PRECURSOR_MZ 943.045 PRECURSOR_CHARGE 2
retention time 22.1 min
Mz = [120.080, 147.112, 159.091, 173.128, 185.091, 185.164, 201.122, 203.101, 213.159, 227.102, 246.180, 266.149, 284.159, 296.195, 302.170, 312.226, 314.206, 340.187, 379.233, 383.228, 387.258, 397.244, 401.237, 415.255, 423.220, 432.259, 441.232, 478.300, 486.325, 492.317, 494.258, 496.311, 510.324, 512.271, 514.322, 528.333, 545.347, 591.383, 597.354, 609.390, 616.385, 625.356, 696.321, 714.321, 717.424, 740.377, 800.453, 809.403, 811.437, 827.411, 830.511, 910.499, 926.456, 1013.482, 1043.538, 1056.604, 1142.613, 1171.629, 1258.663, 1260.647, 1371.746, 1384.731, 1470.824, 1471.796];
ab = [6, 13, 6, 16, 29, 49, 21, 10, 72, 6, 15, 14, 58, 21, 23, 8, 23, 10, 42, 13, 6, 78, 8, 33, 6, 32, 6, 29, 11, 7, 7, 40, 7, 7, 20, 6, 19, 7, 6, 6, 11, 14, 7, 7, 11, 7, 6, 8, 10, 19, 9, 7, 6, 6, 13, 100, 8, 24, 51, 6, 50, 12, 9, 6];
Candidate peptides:
1. LVTTVLSDPELTALWVK [90%]
Modified residues: none; Chemical formula: C88H145N19O26; Bond coverage: 14 of 16; Precursor neutral mass: 1884.075 Da; Order not shown by the fragments: L1-V2, P9-E10
Ions assigned: 147.112 y1; 159.091 immonium W; 173.128 VT-CO internal; 185.091 TT-H2O internal; 185.164 a2; 201.122 VT internal; 203.101 TT internal; 213.159 b2; 227.102 PE internal; 246.180 y2; 284.159 VTT-H2O internal; 296.195 b3-H2O; 302.170 VTT internal; 314.206 b3; 340.187 PEL internal; 387.258 a4; 397.244 b4-H2O; 401.237 VTTV internal; 415.255 b4; 432.259 y3; 441.232 PELT internal; 486.325 a5; 496.311 b5-H2O; 512.271 PELTA internal; 514.322 b5; 545.347 y4; 609.390 b6-H2O; 616.385 y5; 625.356 PELTAL internal; 717.424 y6; 830.511 y7; 1056.604 y9; 1171.629 y10; 1258.663 y11; 1371.746 y12; 1470.824 y13

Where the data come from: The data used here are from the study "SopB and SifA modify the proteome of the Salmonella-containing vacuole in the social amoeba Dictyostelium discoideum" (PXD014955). Species listed for the study: Dictyostelium discoideum and Salmonella enterica subsp. enterica serovar Typhimurium str. 14028S. The protease here was trypsin. Spectra from Q Exactive, fragmentation method HCD.